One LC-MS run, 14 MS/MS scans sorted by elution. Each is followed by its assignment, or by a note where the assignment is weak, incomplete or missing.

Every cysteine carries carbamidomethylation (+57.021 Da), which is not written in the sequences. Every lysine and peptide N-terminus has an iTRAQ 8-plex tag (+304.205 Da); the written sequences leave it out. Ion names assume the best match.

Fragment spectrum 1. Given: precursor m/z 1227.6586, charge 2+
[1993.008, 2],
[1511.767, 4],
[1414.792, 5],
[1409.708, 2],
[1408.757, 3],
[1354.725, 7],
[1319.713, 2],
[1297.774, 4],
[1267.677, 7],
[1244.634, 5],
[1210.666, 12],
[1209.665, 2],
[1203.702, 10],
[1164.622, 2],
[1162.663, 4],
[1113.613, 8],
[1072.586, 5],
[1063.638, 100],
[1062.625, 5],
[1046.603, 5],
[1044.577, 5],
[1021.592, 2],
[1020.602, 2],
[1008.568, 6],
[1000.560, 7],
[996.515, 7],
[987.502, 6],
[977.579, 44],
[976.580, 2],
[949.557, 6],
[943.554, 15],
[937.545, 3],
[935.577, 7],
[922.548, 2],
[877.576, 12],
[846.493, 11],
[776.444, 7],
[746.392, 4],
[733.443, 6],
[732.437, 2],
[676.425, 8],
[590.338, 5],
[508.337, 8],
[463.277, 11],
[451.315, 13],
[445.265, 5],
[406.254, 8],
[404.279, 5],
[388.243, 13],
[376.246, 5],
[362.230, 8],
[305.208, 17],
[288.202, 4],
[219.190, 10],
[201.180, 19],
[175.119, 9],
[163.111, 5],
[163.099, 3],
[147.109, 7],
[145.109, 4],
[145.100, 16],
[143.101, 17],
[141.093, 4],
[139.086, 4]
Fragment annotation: y1 451.315, y2 508.337, y4 676.425, y5 733.443, y6 846.493, y7 943.554, y8 1000.560, y9 1113.613, y10 1210.666, y11 1267.677, y12 1354.725, y19++ 996.515, b1 406.254, b2 463.277, b5 746.392, b8 987.502, b11 1244.634, b14 1511.767, b2-H2O 445.265, tag ion 305.208
Proposed sequence: TGP[Oxidation]P[Oxidation]GPSGISGPP[Oxidation]GPP[Oxidation]GPAGK, favoured, 70%
Measured neutral mass: 2453.303 Da

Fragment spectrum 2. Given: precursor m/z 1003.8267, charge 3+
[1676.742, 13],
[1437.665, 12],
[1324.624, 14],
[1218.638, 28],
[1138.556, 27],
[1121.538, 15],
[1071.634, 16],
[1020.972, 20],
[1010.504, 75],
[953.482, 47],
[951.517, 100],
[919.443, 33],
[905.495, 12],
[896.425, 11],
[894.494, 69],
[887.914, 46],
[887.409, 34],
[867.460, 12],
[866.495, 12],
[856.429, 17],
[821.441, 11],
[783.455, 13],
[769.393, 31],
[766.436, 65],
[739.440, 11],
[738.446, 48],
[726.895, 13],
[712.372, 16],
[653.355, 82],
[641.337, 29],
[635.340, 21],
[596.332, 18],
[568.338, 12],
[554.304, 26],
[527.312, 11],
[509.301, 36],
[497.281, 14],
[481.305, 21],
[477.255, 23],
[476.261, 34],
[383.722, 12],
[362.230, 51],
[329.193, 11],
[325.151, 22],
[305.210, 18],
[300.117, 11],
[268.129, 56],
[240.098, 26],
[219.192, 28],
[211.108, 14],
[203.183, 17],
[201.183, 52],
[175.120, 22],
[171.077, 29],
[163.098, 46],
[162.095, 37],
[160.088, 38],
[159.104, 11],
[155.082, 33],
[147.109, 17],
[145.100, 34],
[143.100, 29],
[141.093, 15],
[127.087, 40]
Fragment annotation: y1 175.120, y3 329.193, y5 497.281, y6 554.304, y7 641.337, y8 712.372, y9 769.393, y10 856.429, y11 953.482, y12 1010.504, y13 1138.556, y15 1324.624, y16 1437.665, y20++ 896.425, b1 362.230, b2 509.301, b3 596.332, b4 653.355, b5 766.436, b6 894.494, b7 951.517, b10 1218.638, y13-NH3 1121.538, y19-H2O 1676.742, y20-H2O++ 887.409, y23-H2O++ 1020.972, b4-H2O 635.340, a2 481.305, a3 568.338, a5 738.446, internal-GP-CO 127.087, internal-GP 155.082, internal-P[Oxidation]G 171.077, internal-PP[Oxidation] 211.108, internal-GPP[Oxidation] 268.129, internal-P[Oxidation]GE 300.117, internal-GPP[Oxidation]G 325.151, tag ion 305.210, y20-H2O++ isotope 887.914
Proposed sequence: GFSGLQGPP[Oxidation]GPP[Oxidation]GSP[Oxidation]GEQGPSGASGPAGPR, favoured, 65%
Measured neutral mass: 3008.458 Da

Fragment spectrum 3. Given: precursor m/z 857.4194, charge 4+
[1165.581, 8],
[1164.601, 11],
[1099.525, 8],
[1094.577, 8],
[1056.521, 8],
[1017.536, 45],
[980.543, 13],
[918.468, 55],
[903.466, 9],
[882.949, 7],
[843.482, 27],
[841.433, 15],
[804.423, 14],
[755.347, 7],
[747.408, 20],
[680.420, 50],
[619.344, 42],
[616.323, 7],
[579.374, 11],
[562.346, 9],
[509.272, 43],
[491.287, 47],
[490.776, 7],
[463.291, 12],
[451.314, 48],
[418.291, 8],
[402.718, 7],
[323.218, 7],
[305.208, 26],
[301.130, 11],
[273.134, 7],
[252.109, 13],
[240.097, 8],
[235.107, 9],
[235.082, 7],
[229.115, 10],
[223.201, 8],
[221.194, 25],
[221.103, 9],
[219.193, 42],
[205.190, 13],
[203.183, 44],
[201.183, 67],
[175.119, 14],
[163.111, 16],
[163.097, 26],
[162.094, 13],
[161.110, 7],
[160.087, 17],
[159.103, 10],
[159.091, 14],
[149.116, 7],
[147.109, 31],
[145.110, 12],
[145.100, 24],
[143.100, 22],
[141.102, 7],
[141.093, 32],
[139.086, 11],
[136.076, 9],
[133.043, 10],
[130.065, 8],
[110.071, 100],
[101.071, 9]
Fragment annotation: y1 451.314, y2 579.374, y3 680.420, y4 843.482, y5 980.543, y5++ 490.776, y6 1094.577, y7++ 616.323, y11++ 841.433, b1 491.287, b2 619.344, b3 747.408, b4 804.423, b5 918.468, b6 1017.536, b7 1164.601, y2-NH3 562.346, a1 463.291, internal-FS 235.107, internal-HN 252.109, internal-HY-CO 273.134, internal-HY 301.130, Q immonium 101.071, H immonium 110.071, C(cam) immonium 133.043, Y immonium 136.076, W immonium 159.091, tag ion 305.208
Proposed sequence: WQQGNVFSCSVM[Oxidation]HEALHNHYTQK via the M+1 peak, secure, 98%
Bonds covered: 15 of 22
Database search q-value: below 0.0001
Measured neutral mass: 3425.648 Da (M+1 peak)

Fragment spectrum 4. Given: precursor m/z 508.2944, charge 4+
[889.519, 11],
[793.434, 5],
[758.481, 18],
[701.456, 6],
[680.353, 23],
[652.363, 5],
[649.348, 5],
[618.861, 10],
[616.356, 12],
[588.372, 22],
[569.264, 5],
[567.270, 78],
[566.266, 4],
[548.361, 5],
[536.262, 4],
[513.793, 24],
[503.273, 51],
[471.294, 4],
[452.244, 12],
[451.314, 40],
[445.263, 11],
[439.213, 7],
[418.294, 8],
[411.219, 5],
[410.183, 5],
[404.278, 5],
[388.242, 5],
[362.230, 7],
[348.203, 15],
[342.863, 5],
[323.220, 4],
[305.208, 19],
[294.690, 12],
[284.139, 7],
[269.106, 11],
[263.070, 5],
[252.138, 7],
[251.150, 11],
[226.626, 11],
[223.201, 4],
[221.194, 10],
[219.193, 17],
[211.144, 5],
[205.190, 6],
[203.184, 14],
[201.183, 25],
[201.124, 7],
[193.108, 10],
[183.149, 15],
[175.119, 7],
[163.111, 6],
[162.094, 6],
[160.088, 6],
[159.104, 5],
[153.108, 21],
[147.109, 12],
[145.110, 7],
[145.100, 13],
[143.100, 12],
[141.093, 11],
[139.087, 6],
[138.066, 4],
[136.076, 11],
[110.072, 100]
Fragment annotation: y1 451.314, y2 588.372, y2++ 294.690, y3 701.456, y4 758.481, y5 889.519, y5++ 445.263, y6++ 513.793, y6+++ 342.863, y8++ 618.861, b1 452.244, b2 567.270, b3 680.353, b4 793.434, b2-CH4SO 503.273, b3-CH4SO 616.356, a3 652.363, internal-LP-CO 183.149, internal-LP 211.144, internal-LH 251.150, internal-HM 269.106, internal-PLH 348.203, internal-PLHMG 536.262, internal-PLHMGL 649.348, H immonium 110.072, tag ion 305.208
Proposed sequence: M[Oxidation]DLLPLHMGLHK via the M+1 peak, secure, 99%
Bonds covered: 10 of 11
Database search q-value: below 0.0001
Measured neutral mass: 2029.148 Da (M+1 peak)

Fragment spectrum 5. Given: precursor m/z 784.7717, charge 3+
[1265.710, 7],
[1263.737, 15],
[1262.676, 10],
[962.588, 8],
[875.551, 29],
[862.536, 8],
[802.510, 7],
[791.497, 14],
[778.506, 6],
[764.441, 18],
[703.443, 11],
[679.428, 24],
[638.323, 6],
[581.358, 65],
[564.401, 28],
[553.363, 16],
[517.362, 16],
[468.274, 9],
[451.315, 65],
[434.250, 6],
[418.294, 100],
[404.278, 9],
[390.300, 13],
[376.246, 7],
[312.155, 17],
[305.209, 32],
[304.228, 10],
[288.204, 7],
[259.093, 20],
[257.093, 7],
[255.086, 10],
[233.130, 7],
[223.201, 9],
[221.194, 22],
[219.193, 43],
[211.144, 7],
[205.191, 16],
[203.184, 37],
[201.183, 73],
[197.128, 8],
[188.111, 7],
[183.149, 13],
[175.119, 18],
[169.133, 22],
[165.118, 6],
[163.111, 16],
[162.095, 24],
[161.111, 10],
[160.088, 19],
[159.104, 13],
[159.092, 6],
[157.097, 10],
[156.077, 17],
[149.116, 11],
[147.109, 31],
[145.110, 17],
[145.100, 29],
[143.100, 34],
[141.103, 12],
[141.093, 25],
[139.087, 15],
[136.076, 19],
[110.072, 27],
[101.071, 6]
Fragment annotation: y1 451.315, y2 564.401, y3 679.428, y4 778.506, y5 875.551, y6 962.588, b1 418.294, b2 581.358, b4 791.497, b5 862.536, b9 1262.676, a1 390.300, a2 553.363, internal-PVD 312.155, Q immonium 101.071, Y immonium 136.076
Proposed sequence: LYPIAN[Deamidated]GNNQSPVDIK, uncertain, 60% or LYPIANGNN[Deamidated]QSPVDIK, outside chance, 15% or LYPIANGN[Deamidated]NQSPVDIK, outside chance, 15%
These differ only in where the modification sits.
Measured neutral mass: 2351.293 Da

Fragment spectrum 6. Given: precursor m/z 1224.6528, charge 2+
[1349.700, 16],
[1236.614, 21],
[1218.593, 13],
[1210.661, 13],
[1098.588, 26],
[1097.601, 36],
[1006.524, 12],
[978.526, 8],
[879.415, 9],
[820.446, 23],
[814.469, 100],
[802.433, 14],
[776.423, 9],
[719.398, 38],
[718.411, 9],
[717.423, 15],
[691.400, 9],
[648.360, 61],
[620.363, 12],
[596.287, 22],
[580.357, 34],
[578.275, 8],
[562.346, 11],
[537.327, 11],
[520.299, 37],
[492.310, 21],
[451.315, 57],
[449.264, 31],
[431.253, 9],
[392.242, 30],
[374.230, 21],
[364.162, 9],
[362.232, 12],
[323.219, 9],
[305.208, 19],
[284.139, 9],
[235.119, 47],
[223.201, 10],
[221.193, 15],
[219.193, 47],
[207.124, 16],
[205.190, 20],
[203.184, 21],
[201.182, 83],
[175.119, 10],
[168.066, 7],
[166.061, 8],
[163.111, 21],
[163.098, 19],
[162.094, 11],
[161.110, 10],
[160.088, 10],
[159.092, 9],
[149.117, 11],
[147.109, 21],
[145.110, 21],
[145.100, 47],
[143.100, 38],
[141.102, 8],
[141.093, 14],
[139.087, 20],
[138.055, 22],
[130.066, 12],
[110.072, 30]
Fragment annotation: y1 451.315, y2 580.357, y3 717.423, y4 814.469, y6 1097.601, b1 392.242, b2 449.264, b3 520.299, b4 648.360, b5 719.398, b6 820.446, b7 1006.524, b9 1236.614, b10 1349.700, y2-H2O 562.346, b2-H2O 431.253, b6-H2O 802.433, b9-H2O 1218.593, a3 492.310, a4 620.363, a5 691.400, a7 978.526, internal-PH-CO 207.124, internal-PH 235.119, internal-PW 284.139, internal-PHE 364.162, H immonium 110.072, W immonium 159.092
Proposed sequence: SGAQATWTELPWPHEK via the M+2 peak, secure, 99%
Bonds covered: 13 of 15
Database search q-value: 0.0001
Measured neutral mass: 2447.291 Da (M+2 peak)

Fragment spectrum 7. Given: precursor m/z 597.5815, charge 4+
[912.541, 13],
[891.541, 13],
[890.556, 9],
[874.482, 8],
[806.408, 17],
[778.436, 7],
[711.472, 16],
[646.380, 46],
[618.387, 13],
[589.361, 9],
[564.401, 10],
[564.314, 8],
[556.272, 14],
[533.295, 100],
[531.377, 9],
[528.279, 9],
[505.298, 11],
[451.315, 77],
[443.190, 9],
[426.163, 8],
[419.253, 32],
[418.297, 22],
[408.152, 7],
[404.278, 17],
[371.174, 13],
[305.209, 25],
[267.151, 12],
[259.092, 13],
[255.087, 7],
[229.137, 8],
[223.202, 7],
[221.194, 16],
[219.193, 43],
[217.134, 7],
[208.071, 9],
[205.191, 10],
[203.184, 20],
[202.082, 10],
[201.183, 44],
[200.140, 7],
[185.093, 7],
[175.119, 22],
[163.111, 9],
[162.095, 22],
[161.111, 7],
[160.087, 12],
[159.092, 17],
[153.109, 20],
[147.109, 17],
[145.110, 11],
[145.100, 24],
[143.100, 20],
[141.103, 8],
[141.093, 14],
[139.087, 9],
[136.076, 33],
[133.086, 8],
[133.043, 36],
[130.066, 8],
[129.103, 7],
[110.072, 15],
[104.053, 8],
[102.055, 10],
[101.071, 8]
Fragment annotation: y1 451.315, y3 711.472, y5 912.541, b1 419.253, b2 533.295, b3 646.380, b4 806.408, a2 505.298, a3 618.387, internal-LCP 371.174, internal-PSGSNI 556.272, C(cam) immonium 133.043, tag ion 305.209
Proposed sequence: NNLCPSGSNIISNLFK via the M+1 peak, probable, 85%
Bonds covered: 7 of 15
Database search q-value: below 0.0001
Measured neutral mass: 2386.297 Da (M+1 peak)

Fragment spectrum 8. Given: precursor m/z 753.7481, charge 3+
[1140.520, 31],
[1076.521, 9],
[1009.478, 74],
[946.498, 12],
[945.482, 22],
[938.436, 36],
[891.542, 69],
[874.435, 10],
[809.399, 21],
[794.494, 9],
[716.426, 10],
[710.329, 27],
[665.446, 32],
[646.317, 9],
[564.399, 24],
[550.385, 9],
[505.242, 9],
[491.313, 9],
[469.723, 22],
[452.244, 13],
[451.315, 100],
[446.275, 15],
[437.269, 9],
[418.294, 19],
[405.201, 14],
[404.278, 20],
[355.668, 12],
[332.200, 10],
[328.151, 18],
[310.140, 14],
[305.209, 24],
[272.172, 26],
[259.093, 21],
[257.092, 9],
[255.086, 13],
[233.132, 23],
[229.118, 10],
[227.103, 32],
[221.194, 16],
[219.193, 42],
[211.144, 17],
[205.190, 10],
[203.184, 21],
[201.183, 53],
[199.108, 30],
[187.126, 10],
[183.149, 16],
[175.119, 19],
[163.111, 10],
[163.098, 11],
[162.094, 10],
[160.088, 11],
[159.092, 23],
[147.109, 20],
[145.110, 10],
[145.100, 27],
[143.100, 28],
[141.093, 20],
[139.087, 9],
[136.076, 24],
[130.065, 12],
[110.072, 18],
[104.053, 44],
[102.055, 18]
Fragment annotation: y1 451.315, y2 564.399, y3 665.446, y4 794.494, y5 891.542, y5++ 446.275, b1 452.244, b3 710.329, b4 809.399, b5 938.436, b6 1009.478, b7 1140.520, y5-H2O++ 437.269, b6-CH4SO 945.482, b7-CH4SO 1076.521, internal-PET-H2O 310.140, internal-PET 328.151, E immonium 102.055, M immonium 104.053, tag ion 305.209
Proposed sequence: M[Oxidation]EEVEAMLLPETLK via the M+2 peak, secure, 99%
Bonds covered: 11 of 13
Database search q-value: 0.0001
Measured neutral mass: 2258.222 Da (M+2 peak)

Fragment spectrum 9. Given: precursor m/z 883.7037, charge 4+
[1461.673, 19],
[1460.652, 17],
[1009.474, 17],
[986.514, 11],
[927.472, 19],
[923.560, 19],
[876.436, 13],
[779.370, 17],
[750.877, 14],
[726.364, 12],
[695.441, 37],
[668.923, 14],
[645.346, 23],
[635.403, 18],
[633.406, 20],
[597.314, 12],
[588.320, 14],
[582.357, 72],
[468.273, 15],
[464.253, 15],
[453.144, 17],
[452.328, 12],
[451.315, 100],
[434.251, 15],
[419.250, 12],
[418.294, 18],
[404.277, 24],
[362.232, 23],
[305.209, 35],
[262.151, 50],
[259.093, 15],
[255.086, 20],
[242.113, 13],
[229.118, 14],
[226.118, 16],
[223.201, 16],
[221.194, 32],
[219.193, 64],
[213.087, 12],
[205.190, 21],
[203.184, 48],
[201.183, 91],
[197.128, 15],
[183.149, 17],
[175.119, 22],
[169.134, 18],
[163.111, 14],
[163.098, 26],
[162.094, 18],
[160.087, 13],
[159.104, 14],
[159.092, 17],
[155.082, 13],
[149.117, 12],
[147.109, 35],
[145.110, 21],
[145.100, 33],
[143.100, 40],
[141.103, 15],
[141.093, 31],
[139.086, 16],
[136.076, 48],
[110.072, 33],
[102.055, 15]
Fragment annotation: y1 451.315, y2 582.357, y3 695.441, y5 923.560, b1 362.232, b3 588.320, b4 645.346, b7 927.472, b13++ 750.877, b16++ 876.436, E immonium 102.055, H immonium 110.072, tag ion 305.209
Proposed sequence: GPEGPQGPPGHQGPPGPDECEILDIIMK via the M+1 peak, probable, 90%
Bonds covered: 10 of 27
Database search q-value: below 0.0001
Measured neutral mass: 3530.786 Da (M+1 peak)

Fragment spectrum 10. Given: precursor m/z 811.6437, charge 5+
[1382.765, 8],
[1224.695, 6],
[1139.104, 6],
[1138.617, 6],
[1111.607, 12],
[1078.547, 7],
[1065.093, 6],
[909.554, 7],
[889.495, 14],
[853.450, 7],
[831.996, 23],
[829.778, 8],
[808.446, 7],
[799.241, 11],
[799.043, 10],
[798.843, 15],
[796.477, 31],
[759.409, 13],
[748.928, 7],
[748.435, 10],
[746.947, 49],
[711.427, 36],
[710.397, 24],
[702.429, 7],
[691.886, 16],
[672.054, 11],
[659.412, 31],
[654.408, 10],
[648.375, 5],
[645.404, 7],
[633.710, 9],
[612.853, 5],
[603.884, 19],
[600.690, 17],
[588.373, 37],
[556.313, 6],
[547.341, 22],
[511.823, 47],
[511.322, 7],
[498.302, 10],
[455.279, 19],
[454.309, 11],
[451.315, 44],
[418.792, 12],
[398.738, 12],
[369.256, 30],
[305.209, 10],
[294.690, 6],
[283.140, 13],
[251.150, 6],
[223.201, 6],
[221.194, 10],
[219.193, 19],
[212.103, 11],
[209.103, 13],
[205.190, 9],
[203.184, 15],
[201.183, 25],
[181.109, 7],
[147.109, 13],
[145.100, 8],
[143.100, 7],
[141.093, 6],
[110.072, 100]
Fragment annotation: y1 451.315, y2 588.373, y2++ 294.690, y3 659.412, y4 796.477, y4++ 398.738, y5 909.554, y5++ 455.279, y7 1111.607, y7++ 556.313, y8 1224.695, y8++ 612.853, y9++ 648.375, y10 1382.765, y10++ 691.886, y11++ 748.435, y14++ 889.495, b1++ 369.256, b2++ 418.792, b3++ 454.309, b4++ 511.823, b5++ 547.341, b6++ 603.884, b7++ 654.408, b8++ 711.427, b9++ 746.947, b11++ 831.996, b12+++ 600.690, b13+++ 633.710, b14+++ 672.054, b15++ 1065.093, b15+++ 710.397, b16++ 1138.617, b16+++ 759.409, b18+++ 829.778, b19+++ 853.450, b7-H2O++ 645.404, b8-H2O++ 702.429, internal-AH-CO 181.109, internal-AH 209.103, internal-PN 212.103, internal-LH 251.150, internal-PNA 283.140, H immonium 110.072, tag ion 305.209
Proposed sequence: KVADALTNAVAHVDDM[Oxidation]PNALSALSDLHAHK via the M+1 peak, probable, 95%
Bonds covered: 26 of 29
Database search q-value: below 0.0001
Measured neutral mass: 4053.182 Da (M+1 peak)

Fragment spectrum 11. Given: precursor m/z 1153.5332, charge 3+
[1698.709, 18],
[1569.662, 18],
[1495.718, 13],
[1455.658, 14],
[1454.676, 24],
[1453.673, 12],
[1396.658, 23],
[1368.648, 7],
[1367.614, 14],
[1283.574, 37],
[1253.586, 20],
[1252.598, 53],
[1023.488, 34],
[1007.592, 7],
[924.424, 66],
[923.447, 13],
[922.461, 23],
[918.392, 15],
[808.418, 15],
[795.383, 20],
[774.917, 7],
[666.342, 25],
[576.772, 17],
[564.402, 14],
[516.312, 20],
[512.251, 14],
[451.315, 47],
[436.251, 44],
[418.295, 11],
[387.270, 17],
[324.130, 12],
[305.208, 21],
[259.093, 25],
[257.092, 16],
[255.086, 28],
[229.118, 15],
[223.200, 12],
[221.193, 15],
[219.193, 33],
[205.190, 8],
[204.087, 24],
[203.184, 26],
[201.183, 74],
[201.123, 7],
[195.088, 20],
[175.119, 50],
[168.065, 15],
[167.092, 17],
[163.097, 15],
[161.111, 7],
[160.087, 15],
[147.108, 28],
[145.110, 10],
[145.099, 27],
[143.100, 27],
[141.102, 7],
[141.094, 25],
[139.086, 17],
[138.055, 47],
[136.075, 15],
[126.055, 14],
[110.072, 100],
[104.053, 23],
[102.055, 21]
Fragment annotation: y1 175.119, y3 387.270, y4 516.312, y6 808.418, y7 922.461, y10 1252.598, y11 1367.614, y13 1569.662, y14 1698.709, y15++ 918.392, b1 436.251, b3 666.342, b4 795.383, b5 924.424, b6 1023.488, b8 1283.574, b9 1396.658, b10 1495.718, internal-GH-CO 167.092, internal-GH 195.088, internal-EV-CO 201.123, internal-EV 229.118, internal-EE 259.093, internal-GHE 324.130, E immonium 102.055, M immonium 104.053, H immonium 110.072, Y immonium 136.075
Proposed sequence: MTEEEVEMLVAGHEDSN[Deamidated]GCINYEELVR, probable, 90%
Precursor mass error: +4.3 ppm
Bonds covered: 18 of 26
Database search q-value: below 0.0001
Measured neutral mass: 3457.578 Da

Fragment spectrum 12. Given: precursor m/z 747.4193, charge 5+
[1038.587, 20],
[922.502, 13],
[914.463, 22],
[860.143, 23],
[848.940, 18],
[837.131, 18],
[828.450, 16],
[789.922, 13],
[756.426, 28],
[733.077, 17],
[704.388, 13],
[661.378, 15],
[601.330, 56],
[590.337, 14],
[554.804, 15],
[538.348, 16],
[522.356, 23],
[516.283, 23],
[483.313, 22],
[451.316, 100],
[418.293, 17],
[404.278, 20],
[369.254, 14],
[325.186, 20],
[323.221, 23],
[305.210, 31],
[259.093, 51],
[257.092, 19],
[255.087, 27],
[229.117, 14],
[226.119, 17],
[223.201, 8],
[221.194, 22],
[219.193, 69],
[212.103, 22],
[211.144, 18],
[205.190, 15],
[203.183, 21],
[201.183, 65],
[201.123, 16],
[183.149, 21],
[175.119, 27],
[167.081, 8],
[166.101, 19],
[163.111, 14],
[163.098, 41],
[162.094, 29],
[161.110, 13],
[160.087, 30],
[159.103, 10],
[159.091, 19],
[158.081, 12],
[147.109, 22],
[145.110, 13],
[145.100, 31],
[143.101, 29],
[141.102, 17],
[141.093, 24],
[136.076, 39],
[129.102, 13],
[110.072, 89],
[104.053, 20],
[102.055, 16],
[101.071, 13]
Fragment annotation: no ion series assigned
Proposed sequence: not identified
Measured neutral mass: 3732.060 Da

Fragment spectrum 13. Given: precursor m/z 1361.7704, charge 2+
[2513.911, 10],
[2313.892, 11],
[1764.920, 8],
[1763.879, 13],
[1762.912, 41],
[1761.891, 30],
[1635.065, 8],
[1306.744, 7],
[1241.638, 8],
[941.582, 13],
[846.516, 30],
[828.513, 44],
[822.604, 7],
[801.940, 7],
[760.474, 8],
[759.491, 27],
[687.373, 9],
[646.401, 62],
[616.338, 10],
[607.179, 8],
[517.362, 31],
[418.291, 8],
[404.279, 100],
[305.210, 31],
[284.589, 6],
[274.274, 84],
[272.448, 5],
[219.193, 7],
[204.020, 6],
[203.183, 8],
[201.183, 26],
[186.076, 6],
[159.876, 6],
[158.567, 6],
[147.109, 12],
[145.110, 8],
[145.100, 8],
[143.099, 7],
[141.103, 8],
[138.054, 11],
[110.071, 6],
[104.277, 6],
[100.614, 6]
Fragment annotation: y6 616.338, y7 687.373, y17 1761.891, b1 404.279, b2 517.362, b3 646.401, b4 759.491, b5 846.516, b5-H2O 828.513, b6-H2O 941.582, H immonium 110.071, tag ion 305.210
Proposed sequence: VLELSIPASAEQIQHLAGAIAER via the M+2 peak, probable, 85%
Bonds covered: 8 of 22
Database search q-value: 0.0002
Measured neutral mass: 2721.526 Da (M+2 peak)

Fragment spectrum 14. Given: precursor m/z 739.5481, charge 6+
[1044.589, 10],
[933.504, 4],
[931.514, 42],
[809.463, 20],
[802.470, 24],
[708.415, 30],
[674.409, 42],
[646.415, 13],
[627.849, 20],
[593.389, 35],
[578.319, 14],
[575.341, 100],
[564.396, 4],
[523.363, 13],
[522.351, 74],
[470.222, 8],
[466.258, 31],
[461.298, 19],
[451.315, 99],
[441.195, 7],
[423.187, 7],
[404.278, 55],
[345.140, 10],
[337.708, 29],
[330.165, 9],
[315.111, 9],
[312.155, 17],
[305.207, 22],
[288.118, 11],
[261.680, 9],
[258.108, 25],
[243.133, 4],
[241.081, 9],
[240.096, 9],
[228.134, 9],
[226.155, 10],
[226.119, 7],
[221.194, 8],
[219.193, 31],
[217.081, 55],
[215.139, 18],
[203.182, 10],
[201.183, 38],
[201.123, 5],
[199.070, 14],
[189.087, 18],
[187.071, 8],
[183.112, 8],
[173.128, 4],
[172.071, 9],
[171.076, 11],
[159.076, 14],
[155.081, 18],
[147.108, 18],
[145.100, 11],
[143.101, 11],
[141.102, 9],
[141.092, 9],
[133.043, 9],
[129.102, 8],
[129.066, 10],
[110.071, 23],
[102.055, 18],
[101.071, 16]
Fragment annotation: y1 451.315, y2 522.351, y2++ 261.680, y3 593.389, y4 708.415, y5 809.463, b1 404.278, b2 461.298, b3 575.341, b4 674.409, b5 802.470, b6 931.514, b7 1044.589, a4 646.415, internal-PG 155.081, internal-DA-CO 159.076, internal-GN 172.071, internal-LS-CO 173.128, internal-LS-H2O 183.112, internal-DA 187.071, internal-SE-CO 189.087, internal-SE-H2O 199.070, internal-LS 201.123, internal-TL 215.139, internal-SE 217.081, internal-VQ 228.134, internal-QE-H2O 240.096, internal-EL 243.133, internal-QE 258.108, internal-TDA 288.118, internal-ELS-H2O 312.155, internal-CPG 315.111, internal-ELS 330.165, internal-SEQ 345.140, internal-PGVTD 470.222, Q immonium 101.071, E immonium 102.055, H immonium 110.071, C(cam) immonium 133.043
Proposed sequence: VGNVQELSELSEQVLETLHDAMHETLCPGVTDAAK via the M+3 peak, probable, 90%
Bonds covered: 12 of 34
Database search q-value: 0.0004
Measured neutral mass: 4431.245 Da (M+3 peak)

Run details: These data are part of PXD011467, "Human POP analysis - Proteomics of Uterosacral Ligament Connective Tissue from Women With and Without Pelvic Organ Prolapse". The sample originates from Homo sapiens. Conditions of this sample: material: uterosacral ligament connective tissue. Enzyme: trypsin. Note that the instrument was Q Exactive.